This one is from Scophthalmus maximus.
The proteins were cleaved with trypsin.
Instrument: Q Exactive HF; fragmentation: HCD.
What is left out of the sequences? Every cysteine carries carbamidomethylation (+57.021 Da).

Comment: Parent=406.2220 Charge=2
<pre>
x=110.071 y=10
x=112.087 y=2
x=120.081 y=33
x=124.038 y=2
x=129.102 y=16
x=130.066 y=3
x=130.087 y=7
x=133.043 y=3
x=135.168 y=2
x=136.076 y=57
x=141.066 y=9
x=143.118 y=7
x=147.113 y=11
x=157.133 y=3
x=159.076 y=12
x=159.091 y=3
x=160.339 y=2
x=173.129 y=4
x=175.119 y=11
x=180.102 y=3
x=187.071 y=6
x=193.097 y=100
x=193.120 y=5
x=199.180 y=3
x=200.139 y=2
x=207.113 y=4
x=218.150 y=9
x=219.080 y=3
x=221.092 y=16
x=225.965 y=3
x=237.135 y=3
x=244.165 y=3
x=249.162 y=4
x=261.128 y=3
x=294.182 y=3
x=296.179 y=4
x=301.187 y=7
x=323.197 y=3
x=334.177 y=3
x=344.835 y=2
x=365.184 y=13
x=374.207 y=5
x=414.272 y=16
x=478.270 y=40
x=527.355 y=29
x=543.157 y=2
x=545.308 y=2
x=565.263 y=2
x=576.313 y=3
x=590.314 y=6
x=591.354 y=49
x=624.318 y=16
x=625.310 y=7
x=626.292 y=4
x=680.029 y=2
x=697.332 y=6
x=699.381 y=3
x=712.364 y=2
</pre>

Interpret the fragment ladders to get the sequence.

The neutral mass calculated from the precursor m/z 406.2220 and charge 2+ is 810.429 Da.

The y-ion series, read from the C-terminus, with a start of 19.018 (water plus a proton):
y1 147.113: +128.095 = K
y2 218.150: +71.037 = A
y3 365.184: +147.034 = M(+15.99)
y4 478.270: +113.086 = L/I
y5 591.354: +113.084 = L/I
Subtracting the last y ion from MH+: 220.08 = tentatively G + Y, order unknown

b series (read from the N-terminus; start 1.007, a proton):
b2 221.092: +220.085 = tentatively G + Y, order unknown
b3 334.177: +113.085 = L/I

These singly charged ions give only part of the sequence: {220.085}LLM(ox)AK. Mass does not tell L from I, so L stands for either.

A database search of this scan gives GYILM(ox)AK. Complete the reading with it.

GY weighs 220.085, for the gap of 220.085.
The whole peptide comes to 810.431 Da, against 810.429 measured.

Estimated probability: 99%
Interpreted peaks:
193.097,a2
136.076,imm. Y
591.354,y5
478.270,y4
527.355,y5-CH4SO
129.102,y1-H2O
221.092,b2
414.272,y4-CH4SO
365.184,y3
147.113,y1
218.150,y2
130.087,y1-NH3
301.187,y3-CH4SO
296.179,y5^2
261.128,internal LM(ox)
334.177,b3
219.080,internal M(ox)A
200.139,y2-H2O